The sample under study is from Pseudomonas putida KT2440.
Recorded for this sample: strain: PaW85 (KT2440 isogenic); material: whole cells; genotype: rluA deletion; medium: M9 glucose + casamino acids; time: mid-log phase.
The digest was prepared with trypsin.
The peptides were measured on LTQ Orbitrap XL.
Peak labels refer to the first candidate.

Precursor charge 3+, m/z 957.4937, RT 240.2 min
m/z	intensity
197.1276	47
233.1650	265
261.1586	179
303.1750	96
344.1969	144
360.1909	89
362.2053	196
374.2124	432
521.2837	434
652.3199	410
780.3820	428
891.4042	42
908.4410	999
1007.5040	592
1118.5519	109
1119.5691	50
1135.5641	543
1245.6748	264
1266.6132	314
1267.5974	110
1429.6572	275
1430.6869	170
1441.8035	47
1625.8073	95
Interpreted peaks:
303.1750 → y2
374.2124 → y3
521.2837 → y4
652.3199 → y5
780.3820 → y6
908.4410 → y7
1007.5040 → y8
1135.5641 → y9
1266.6132 → y10
1429.6572 → y11
1625.8073 → y13
261.1586 → b2
362.2053 → b3
1245.6748 → b12
1441.8035 → b14
891.4042 → y7-17
1118.5519 → y9-17
344.1969 → b3-18
233.1650 → a2
197.1276 → int(PV)
360.1909 → int(PVY)
First choice: FLTLANADKLGTPVYMQVQQMFAQR
Assignment confidence: high
Modifications: none; Elemental formula: C129H204N34O36S2; Monoisotopic mass: 2869.4619 Da; Precursor error: -0.9 ppm; Cleavages seen: 13 of 24; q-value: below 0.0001; Protein: DUF2059 domain-containing protein (PP_1756, Q88M19); Protein's organism: Pseudomonas putida